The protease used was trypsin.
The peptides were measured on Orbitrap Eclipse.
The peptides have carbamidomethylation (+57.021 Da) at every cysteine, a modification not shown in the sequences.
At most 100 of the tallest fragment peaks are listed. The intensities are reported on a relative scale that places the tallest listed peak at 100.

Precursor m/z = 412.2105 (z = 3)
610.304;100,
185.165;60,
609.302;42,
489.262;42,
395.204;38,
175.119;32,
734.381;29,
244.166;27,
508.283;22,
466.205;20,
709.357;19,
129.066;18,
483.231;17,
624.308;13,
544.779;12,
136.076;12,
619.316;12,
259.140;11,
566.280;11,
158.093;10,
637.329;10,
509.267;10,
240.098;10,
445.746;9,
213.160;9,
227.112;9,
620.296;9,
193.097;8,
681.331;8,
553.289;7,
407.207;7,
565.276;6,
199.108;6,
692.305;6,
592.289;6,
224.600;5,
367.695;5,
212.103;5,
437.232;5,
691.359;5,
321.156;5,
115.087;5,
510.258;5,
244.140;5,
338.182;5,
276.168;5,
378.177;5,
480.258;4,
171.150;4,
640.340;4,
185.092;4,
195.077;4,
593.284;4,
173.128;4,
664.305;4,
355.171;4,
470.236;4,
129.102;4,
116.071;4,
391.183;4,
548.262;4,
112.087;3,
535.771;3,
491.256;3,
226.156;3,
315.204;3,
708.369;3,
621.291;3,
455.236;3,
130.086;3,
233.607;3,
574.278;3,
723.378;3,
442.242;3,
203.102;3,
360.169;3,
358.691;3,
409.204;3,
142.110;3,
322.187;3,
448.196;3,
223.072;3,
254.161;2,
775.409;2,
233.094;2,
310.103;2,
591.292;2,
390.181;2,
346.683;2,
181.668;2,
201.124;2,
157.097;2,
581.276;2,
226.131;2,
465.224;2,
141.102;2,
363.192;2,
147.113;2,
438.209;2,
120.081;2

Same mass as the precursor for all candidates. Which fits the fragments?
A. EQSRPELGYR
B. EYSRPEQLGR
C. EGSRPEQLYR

EQSRPELGYR, choice A.

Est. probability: 0.99
Matched peaks: y1 = 175.119; y2 = 338.182; y3 = 395.204; y4 = 508.283; y5 = 637.329; y6 = 734.381; y6(2+) = 367.695; y7(2+) = 445.746; y8(2+) = 489.262; y9(2+) = 553.289; y1-17 = 158.093; y2-17 = 321.156; y3-17 = 378.177; y4-17 = 491.256; y5-18 = 619.316; y5-17 = 620.296; y6-18(2+) = 358.691; y7-17(2+) = 437.232; y8-18(2+) = 480.258; y9-17(2+) = 544.779; b2-18 = 240.098; b4-18 = 483.231; b6-18(2+) = 355.171; internal-SRPE = 470.236; imm. R-17 = 112.087; imm. Y = 136.076